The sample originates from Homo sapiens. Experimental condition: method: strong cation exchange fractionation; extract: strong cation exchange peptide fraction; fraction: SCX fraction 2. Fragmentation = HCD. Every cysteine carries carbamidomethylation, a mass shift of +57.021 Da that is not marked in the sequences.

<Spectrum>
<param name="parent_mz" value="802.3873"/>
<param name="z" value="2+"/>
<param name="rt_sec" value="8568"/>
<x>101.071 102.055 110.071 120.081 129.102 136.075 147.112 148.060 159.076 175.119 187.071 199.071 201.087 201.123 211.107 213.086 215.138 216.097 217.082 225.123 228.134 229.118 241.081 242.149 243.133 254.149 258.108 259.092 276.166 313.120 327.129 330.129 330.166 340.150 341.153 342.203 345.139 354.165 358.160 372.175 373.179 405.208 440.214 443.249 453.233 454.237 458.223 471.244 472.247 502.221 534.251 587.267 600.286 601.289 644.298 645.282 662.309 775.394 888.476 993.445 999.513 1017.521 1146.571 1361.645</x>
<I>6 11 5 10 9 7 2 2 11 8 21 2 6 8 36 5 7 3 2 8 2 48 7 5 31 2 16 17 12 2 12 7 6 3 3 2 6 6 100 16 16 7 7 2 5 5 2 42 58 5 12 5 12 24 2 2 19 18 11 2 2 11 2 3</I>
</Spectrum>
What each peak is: imm Q = 101.071, imm E = 102.055, y1 = 175.119, a2 = 215.138, b2-18 = 225.123, b2 = 243.133, y2 = 276.166, internal DTQ-18 = 327.129, a3 = 330.166, b3-18 = 340.150, internal DTQ = 345.139, b3 = 358.160, y3 = 405.208, y4 = 534.251, b5 = 587.267, y5-18 = 644.298, y5-17 = 645.282, y5 = 662.309, y6 = 775.394, y7 = 888.476, y8-18 = 999.513, y8 = 1017.521, y11 = 1361.645
Candidate: LQ(deam)DTQELLQEETR
Confidence: 50%
Other contenders: LQDTQ(deam)ELLQEETR, probability 40%
Localization is not certain.